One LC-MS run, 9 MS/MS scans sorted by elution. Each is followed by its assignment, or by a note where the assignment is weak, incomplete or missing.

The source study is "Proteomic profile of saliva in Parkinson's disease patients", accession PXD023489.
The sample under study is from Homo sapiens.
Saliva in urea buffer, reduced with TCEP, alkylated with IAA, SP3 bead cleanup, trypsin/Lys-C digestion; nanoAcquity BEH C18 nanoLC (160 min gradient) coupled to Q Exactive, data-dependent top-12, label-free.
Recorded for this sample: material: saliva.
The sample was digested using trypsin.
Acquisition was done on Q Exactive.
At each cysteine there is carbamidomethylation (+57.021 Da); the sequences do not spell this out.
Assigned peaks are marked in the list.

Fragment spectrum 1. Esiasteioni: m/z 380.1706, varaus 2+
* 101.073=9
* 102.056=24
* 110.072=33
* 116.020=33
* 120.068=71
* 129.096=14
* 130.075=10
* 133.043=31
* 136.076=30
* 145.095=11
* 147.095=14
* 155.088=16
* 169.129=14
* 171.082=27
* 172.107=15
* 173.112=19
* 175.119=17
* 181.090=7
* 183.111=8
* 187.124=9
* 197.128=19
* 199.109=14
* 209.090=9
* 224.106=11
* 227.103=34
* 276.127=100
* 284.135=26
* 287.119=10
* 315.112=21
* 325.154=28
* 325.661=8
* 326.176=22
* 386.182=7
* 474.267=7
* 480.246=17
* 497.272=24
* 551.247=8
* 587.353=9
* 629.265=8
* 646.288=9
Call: no reliable match

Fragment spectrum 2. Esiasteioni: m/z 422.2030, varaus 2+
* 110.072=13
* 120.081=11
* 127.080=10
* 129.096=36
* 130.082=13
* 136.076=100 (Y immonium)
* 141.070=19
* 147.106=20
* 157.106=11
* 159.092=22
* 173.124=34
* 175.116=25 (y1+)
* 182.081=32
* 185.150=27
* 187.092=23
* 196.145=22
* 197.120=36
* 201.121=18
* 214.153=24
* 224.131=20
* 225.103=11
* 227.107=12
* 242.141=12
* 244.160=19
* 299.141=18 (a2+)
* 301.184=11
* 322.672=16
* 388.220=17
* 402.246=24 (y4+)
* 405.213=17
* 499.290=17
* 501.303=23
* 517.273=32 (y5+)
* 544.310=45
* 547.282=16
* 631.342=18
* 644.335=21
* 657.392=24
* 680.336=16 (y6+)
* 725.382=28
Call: YYDVGAR 80%

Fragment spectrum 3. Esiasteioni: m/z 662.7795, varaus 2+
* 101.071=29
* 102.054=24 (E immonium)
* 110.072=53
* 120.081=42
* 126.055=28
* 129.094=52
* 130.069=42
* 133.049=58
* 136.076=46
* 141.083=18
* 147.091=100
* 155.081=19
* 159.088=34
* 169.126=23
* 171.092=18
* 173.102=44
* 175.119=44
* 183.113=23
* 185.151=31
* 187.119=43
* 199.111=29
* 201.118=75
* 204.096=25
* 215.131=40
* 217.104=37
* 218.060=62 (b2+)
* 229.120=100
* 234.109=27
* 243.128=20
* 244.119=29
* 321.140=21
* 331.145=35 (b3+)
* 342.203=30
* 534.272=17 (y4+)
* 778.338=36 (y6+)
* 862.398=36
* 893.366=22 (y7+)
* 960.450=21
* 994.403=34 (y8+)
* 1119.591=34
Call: CGLTDN(+0.98)ENCLK 80%

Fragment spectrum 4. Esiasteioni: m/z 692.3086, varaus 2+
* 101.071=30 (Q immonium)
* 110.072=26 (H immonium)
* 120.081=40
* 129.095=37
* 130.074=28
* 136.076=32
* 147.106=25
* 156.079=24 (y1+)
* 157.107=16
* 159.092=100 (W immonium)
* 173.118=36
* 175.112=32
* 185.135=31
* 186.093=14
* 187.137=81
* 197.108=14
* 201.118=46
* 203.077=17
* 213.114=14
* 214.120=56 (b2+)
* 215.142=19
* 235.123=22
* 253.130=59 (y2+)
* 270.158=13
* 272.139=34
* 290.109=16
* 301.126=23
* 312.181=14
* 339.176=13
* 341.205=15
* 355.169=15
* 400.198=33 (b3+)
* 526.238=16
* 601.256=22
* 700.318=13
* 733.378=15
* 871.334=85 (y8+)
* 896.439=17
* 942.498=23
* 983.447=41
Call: VNWIGCQGSEPH 75%

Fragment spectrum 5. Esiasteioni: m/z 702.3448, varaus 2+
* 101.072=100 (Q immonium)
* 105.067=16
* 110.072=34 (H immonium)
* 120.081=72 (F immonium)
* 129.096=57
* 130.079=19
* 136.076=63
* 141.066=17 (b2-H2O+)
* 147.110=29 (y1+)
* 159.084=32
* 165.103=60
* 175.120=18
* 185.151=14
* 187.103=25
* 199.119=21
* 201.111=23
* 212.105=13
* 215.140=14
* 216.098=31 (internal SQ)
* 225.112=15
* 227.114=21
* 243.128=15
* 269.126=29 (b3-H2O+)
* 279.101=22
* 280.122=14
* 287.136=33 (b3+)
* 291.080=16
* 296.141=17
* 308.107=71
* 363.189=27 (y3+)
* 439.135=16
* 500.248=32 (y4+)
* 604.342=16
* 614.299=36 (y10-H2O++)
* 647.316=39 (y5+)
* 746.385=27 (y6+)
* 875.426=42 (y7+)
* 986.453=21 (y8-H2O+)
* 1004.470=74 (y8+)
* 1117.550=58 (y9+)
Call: ASQLEEVFHSEK 99%
Elemental formula: C61H94N16O22 | Calculated monoisotopic mass: 1402.6729 Da | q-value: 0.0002

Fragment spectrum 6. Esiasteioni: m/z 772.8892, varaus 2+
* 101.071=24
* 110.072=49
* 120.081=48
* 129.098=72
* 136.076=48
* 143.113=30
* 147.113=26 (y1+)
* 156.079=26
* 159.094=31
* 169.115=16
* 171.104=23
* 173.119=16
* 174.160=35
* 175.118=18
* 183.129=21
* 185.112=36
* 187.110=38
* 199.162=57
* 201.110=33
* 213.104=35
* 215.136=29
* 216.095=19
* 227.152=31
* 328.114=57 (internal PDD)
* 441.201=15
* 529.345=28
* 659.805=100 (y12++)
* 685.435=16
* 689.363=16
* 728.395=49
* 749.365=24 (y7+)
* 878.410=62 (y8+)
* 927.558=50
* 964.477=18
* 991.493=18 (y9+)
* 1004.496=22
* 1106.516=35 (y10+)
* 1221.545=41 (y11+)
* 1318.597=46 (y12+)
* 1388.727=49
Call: LLPDDIEDESTGLK 99%
Elemental formula: C66H109N15O27 | Calculated monoisotopic mass: 1543.7617 Da | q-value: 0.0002

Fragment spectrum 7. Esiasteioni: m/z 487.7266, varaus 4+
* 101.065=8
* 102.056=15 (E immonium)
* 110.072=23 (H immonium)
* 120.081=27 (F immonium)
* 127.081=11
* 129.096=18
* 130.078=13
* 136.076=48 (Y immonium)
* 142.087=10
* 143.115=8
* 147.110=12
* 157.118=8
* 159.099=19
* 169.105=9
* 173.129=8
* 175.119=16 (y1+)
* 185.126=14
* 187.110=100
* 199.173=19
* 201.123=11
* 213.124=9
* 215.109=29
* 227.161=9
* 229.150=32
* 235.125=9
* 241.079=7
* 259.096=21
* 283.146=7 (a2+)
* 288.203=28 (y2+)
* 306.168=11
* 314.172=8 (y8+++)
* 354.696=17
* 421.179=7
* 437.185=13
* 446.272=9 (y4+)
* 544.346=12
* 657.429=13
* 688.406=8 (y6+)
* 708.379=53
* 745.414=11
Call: YFSTTEDYDHEITGLR selected as M+1 60%

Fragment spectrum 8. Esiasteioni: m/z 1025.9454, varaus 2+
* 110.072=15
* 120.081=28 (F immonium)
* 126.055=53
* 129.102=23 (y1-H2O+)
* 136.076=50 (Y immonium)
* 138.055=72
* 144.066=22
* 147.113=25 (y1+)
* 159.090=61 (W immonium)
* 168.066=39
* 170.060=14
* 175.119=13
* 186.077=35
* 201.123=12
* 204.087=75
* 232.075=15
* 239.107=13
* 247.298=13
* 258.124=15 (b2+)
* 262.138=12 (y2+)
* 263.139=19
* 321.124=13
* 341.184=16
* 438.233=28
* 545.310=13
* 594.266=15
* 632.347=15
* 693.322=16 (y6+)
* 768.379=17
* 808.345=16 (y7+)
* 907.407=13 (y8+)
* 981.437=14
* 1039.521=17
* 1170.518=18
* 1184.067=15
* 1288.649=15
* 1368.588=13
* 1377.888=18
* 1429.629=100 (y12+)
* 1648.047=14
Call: WANSYPYDFVDCSAIDK 90%
Elemental formula: C93H127N21O30S | Calculated monoisotopic mass: 2049.8778 Da | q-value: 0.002

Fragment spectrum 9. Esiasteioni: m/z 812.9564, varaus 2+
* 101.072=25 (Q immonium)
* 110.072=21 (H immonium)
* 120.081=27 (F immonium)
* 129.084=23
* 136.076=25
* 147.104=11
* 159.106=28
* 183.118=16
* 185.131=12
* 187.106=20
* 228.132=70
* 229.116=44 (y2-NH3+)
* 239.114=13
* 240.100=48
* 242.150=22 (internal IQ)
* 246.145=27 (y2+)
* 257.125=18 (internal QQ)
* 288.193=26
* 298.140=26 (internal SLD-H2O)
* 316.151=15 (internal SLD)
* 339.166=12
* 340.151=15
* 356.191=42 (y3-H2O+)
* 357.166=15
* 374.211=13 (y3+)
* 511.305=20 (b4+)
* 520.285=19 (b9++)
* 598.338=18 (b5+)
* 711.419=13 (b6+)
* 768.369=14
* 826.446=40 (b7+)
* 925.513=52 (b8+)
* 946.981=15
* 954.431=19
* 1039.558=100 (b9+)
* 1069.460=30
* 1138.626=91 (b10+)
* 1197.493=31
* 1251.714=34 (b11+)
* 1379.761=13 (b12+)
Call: IFIHSLDVNVIQQV 99%
Elemental formula: C75H121N19O21 | Calculated monoisotopic mass: 1623.8984 Da | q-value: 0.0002